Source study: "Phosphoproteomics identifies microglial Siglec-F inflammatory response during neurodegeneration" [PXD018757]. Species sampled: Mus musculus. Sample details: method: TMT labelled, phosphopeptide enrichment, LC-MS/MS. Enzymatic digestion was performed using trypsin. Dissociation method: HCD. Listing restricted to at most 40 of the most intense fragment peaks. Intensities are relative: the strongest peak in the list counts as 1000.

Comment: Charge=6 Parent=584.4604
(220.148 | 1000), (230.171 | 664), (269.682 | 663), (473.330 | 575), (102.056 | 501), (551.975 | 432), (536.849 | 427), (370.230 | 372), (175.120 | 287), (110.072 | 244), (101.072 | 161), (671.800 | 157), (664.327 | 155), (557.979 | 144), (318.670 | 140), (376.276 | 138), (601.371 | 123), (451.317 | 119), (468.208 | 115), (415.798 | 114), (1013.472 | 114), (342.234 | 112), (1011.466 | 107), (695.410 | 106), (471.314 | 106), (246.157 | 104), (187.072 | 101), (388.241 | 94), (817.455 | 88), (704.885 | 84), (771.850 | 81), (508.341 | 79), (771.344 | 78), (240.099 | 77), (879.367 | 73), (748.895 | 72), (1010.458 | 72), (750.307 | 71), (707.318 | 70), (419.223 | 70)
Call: [TMT6plex]-AS[Phospho]PVPEDHAEAAGAEQGGESTEGNAK[TMT6plex]PK[TMT6plex] (90%)
Monoisotopic mass: 3500.7029 Da
Matched intensity: 52%
Protein match: Opioid growth factor receptor-like protein 1 (Ogfrl1, Q8VE52)
Protein positions: 64-91
Species: Mus musculus
Order taken from the database: A1-S2, P3-V4, P5-E10, A12-G13, A14-E19, S20-T21
Explained peaks:
ion	m/z
tag ion	230.171
y2	473.330
immonium E	102.056
y6²⁺	536.849
b2-H3PO4	370.230
immonium H	110.072
immonium Q	101.072
b10²⁺	671.800
b4	664.327
y1	376.276
y7²⁺	601.371
y4²⁺	451.317
b2	468.208
y3²⁺	415.798
y9²⁺	695.410
b13²⁺ M+1	771.850
y5²⁺	508.341
b13²⁺	771.344
b11²⁺	707.318